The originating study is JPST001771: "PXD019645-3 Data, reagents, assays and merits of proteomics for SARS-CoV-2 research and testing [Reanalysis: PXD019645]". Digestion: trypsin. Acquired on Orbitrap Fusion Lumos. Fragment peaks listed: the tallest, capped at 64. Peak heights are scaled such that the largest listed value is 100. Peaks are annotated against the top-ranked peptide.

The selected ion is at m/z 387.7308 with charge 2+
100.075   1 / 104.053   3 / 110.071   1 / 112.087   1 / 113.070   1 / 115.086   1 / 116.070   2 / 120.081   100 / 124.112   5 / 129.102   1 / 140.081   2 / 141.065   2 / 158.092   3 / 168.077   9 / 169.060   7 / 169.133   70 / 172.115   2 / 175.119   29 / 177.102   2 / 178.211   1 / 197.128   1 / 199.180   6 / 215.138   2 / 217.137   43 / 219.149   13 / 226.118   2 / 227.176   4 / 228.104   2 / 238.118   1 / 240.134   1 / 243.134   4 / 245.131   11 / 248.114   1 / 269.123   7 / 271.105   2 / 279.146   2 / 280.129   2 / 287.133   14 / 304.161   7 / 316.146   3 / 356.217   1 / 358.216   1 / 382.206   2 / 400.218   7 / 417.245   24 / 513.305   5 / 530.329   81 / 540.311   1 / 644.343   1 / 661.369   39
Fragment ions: imm. M (104.053), y1-H2O+ (129.102), a2+ (217.137), b2+ (245.131), b3+ (358.216), y4-NH3+ (400.218), y4+ (417.245), y5-NH3+ (513.305), y5+ (530.329), y6-NH3+ (644.343), y6+ (661.369)
Sequences that fit:
#1 IMLNVGK (65%)
Measured neutral mass: 773.447 Da